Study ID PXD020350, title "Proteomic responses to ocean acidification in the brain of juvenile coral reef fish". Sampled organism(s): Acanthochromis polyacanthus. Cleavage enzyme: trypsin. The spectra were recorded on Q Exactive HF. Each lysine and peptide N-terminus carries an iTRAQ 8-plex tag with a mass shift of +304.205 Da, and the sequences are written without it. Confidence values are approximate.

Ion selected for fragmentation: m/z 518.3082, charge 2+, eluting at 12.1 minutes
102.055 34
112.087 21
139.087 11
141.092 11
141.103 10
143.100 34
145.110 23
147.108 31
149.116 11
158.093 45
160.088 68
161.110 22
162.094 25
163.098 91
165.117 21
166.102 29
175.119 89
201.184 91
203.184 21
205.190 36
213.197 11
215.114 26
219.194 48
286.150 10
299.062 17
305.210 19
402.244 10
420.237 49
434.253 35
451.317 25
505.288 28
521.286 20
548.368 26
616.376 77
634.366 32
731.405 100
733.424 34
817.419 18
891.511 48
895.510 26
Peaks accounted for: 175.12 [y1 +R]; 402.24 [y4 +VAG]; 616.38 [y6 +TI]; 420.24 [b1 +D]; 521.29 [b2 +T]; 634.37 [b3 +I]; 158.09 [y1-NH3]; 215.11 [y2-NH3]; 286.15 [y3-NH3]; 112.09 [immonium R-NH3]; 305.21 [whole tag]
Possible identities:
1) DTIVAGR, 95%
PTMs: only the fixed ones
Protein: Dmx-like 2 (A0A3Q1G2Q7)
Protein's organism: Acanthochromis polyacanthus
Precursor neutral mass: 1034.602 Da
Order not shown by the fragments: V4-G6